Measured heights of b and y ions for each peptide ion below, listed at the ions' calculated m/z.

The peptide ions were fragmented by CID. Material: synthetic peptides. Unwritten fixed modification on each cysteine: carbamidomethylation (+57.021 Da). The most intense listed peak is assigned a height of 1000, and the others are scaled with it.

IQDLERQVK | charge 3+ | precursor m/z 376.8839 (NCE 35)
(242.150, 90) "b2" | (265.674, 20) "y4^2+" | (330.195, 10) "y5^2+" | (357.177, 40) "b3" | (386.737, 90) "y6^2+" | (442.235, 30) "b7^2+" | (444.251, 940) "y7^2+" | (491.769, 10) "b8^2+" | (508.280, 1000) "y8^2+"

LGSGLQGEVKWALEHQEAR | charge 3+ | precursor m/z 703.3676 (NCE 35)
(246.156, 150) "y2" | (258.145, 30) "b3" | (315.166, 40) "b4" | (320.662, 80) "y5^2+" | (375.199, 30) "y3" | (385.183, 20) "y6^2+" | (428.250, 60) "b5" | (441.725, 30) "y7^2+" | (477.244, 70) "y8^2+" | (485.272, 60) "b10^2+" |
(503.257, 140) "y4" | (556.309, 100) "b6" | (570.283, 130) "y9^2+" | (578.311, 30) "b11^2+" | (613.330, 50) "b7" | (613.830, 80) "b12^2+" | (634.331, 100) "y10^2+" | (640.316, 390) "y5" | (670.372, 90) "b13^2+" | (683.865, 250) "y11^2+" |
(734.893, 40) "b14^2+" | (742.373, 30) "b8" | (748.386, 100) "y12^2+" | (769.359, 240) "y6" | (776.897, 1000) "y13^2+" | (803.423, 90) "b15^2+" | (841.441, 720) "b9" | (867.452, 50) "b16^2+" | (882.443, 220) "y7" | (897.468, 280) "y15^2+" |
(925.979, 210) "y16^2+" | (931.973, 600) "b17^2+" | (953.480, 130) "y8" | (967.492, 110) "b18^2+" | (969.536, 330) "b10" | (998.006, 340) "y18^2+" | (1139.559, 50) "y9" | (1155.616, 10) "b11" | (1339.737, 20) "b13" | (1468.779, 10) "b14"

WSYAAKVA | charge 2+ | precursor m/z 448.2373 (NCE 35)
(189.123, 110) "y2" | (230.150, 20) "y5^2+" | (274.119, 410) "b2" | (311.682, 70) "y6^2+" | (317.218, 180) "y3" | (354.179, 180) "b6^2+" | (355.198, 70) "y7^2+" | (388.255, 210) "y4" | (403.713, 400) "b7^2+" | (437.182, 140) "b3" |
(459.293, 280) "y5" | (508.219, 70) "b4" | (579.256, 80) "b5" | (622.356, 1000) "y6" | (707.351, 130) "b6" | (709.388, 210) "y7" | (806.420, 100) "b7"

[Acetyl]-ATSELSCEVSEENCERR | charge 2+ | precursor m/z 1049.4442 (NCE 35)
(331.220, 150) "y2" | (431.177, 350) "b4" | (460.263, 40) "y3" | (540.230, 40) "y8^2+" | (544.261, 440) "b5" | (589.765, 210) "y9^2+" | (620.293, 30) "y4" | (631.293, 280) "b6" | (654.286, 60) "y10^2+" | (734.336, 360) "y5" |
(777.817, 200) "y12^2+" | (791.324, 30) "b7" | (834.359, 1000) "y13^2+" | (863.379, 240) "y6" | (898.881, 70) "y14^2+" | (920.367, 120) "b8" | (942.397, 170) "y15^2+" | (962.388, 40) "b16^2+" | (992.421, 90) "y7" | (1019.435, 600) "b9" |
(1079.453, 50) "y8" | (1106.467, 10) "b10" | (1178.522, 70) "y9" | (1307.564, 20) "y10" | (1467.595, 20) "y11" | (1554.627, 30) "y12" | (1923.770, 210) "b16"

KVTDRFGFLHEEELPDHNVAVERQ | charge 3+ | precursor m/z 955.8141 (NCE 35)
(303.178, 40) "y2" | (432.220, 40) "y3" | (444.245, 50) "b4" | (476.752, 60) "y8^2+" | (531.289, 50) "y4" | (534.265, 20) "y9^2+" | (582.791, 120) "y10^2+" | (600.346, 20) "b5" | (601.327, 80) "b10^2+" | (602.326, 140) "y5" |
(639.333, 130) "y11^2+" | (665.849, 80) "b11^2+" | (701.394, 120) "y6" | (703.855, 30) "y12^2+" | (730.370, 160) "b12^2+" | (747.415, 20) "b6" | (768.376, 50) "y13^2+" | (794.891, 460) "b13^2+" | (804.436, 20) "b7" | (815.437, 190) "y7" |
(832.897, 70) "y14^2+" | (851.433, 1000) "b14^2+" | (899.960, 20) "b15^2+" | (901.427, 130) "y15^2+" | (1026.003, 120) "b17^2+" | (1031.503, 10) "y17^2+" | (1060.014, 30) "y18^2+" | (1064.589, 110) "b9" | (1067.523, 70) "y9" | (1083.024, 80) "b18^2+" |
(1132.558, 100) "b19^2+" | (1133.548, 80) "y19^2+" | (1164.576, 930) "y10" | (1168.077, 100) "b20^2+" | (1201.648, 80) "b10" | (1211.599, 210) "y20^2+" | (1217.611, 100) "b21^2+" | (1277.660, 120) "y11" | (1282.132, 130) "b22^2+" | (1319.636, 50) "y22^2+" |
(1330.690, 50) "b11" | (1360.183, 20) "b23^2+" | (1406.702, 40) "y12" | (1459.733, 30) "b12" | (1535.745, 40) "y13" | (1588.775, 70) "b13" | (1664.787, 10) "y14" | (1701.859, 90) "b14" | (1913.939, 20) "b16" | (1914.930, 20) "y16"

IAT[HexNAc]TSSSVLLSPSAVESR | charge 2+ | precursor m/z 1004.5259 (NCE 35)
(391.194, 20) "y3" | (490.262, 60) "y4" | (561.299, 40) "y5" | (648.331, 30) "y6" | (745.384, 1000) "y7" | (760.402, 10) "y15^2+" | (832.416, 940) "y8" | (851.399, 10) "b7" | (912.465, 50) "y16^2+" | (945.500, 320) "y9" |
(947.984, 40) "y17^2+" | (950.468, 40) "b8" | (1058.584, 390) "y10" | (1063.552, 10) "b9" | (1157.652, 30) "y11" | (1176.636, 50) "b10" | (1244.684, 40) "y12" | (1263.668, 30) "b11" | (1331.717, 30) "y13" | (1360.721, 20) "b12" |
(1617.858, 30) "b15" | (1746.901, 10) "b16"

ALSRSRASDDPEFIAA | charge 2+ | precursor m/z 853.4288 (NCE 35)
(421.245, 20) "y4" | (472.749, 130) "b9^2+" | (530.263, 670) "b10^2+" | (643.310, 120) "b12^2+" | (647.340, 570) "y6" | (671.395, 20) "b6" | (716.844, 40) "b13^2+" | (717.852, 30) "y13^2+" | (742.432, 10) "b7" | (761.368, 10) "y14^2+" |
(762.367, 70) "y7" | (773.386, 80) "b14^2+" | (808.905, 130) "b15^2+" | (817.910, 40) "y15^2+" | (829.464, 30) "b8" | (944.491, 410) "b9" | (1059.518, 1000) "b10"

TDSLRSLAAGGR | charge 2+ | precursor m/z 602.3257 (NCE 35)
(304.114, 10) "b3" | (360.199, 20) "y4" | (431.236, 40) "y5" | (450.772, 20) "y9^2+" | (494.288, 1000) "y10^2+" | (515.270, 10) "b11^2+" | (544.320, 60) "y6" | (551.802, 20) "y11^2+" | (573.299, 50) "b5" | (631.352, 80) "y7" |
(660.331, 10) "b6" | (773.415, 20) "b7" | (844.452, 20) "b8" | (915.489, 30) "b9" | (972.511, 10) "b10" | (1029.532, 30) "b11"

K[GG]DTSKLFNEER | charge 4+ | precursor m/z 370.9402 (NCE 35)
(175.119, 60) "y1" | (217.106, 70) "y3^2+" | (225.454, 20) "b5^3+" | (263.148, 50) "b6^3+" | (274.127, 130) "y4^2+" | (304.162, 240) "y2" | (312.503, 290) "y7^3+" | (337.677, 370) "b5^2+" | (341.514, 30) "y8^3+" | (347.661, 320) "y5^2+" |
(350.186, 210) "b8^3+" | (358.172, 440) "b2" | (375.196, 20) "y9^3+" | (393.200, 210) "b9^3+" | (394.219, 1000) "b6^2+" | (404.203, 180) "y6^2+" | (413.539, 20) "y10^3+" | (433.204, 350) "y3" | (436.214, 40) "b10^3+" | (459.220, 50) "b3" |
(468.251, 370) "y7^2+" | (511.767, 20) "y8^2+" | (524.775, 90) "b8^2+" | (547.247, 210) "y4" | (589.296, 10) "b9^2+" | (674.347, 10) "b5" | (694.315, 10) "y5"

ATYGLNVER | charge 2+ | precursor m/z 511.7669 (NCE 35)
(173.092, 60) "b2" | (175.119, 40) "y1" | (304.162, 90) "y2" | (336.155, 10) "b3" | (393.177, 60) "b4" | (403.230, 80) "y3" | (425.725, 1000) "y7^2+" | (476.248, 80) "y8^2+" | (517.273, 100) "y4" | (620.304, 20) "b6" |
(630.357, 120) "y5" | (687.378, 360) "y6" | (719.372, 30) "b7" | (848.415, 30) "b8" | (850.442, 360) "y7"

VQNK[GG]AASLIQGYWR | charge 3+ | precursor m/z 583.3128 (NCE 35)
(175.119, 40) "y1" | (228.134, 60) "b2" | (342.177, 30) "b3" | (355.174, 130) "y5^2+" | (361.198, 170) "y2" | (363.698, 30) "b6^2+" | (407.214, 50) "b7^2+" | (411.716, 160) "y6^2+" | (463.756, 520) "b8^2+" | (468.259, 50) "y7^2+" |
(511.775, 390) "y8^2+" | (520.298, 620) "b9^2+" | (524.262, 180) "y3" | (547.293, 70) "y9^2+" | (612.838, 180) "b11^2+" | (655.352, 80) "b5" | (694.370, 120) "b12^2+" | (703.881, 30) "y11^2+" | (709.342, 1000) "y5" | (726.389, 130) "b6" |
(760.902, 170) "y12^2+" | (787.410, 130) "b13^2+" | (813.421, 70) "b7" | (822.426, 320) "y6" | (824.931, 20) "y13^2+" | (926.505, 220) "b8" | (935.510, 20) "y7" | (1022.542, 20) "y8" | (1039.589, 60) "b9"

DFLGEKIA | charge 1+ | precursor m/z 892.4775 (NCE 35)
(263.103, 10) "b2" | (331.234, 50) "y3" | (376.187, 40) "b3" | (433.208, 30) "b4" | (460.277, 20) "y4" | (517.298, 60) "y5" | (562.251, 240) "b5" | (630.382, 60) "y6" | (690.346, 140) "b6" | (777.451, 160) "y7" |
(803.430, 1000) "b7"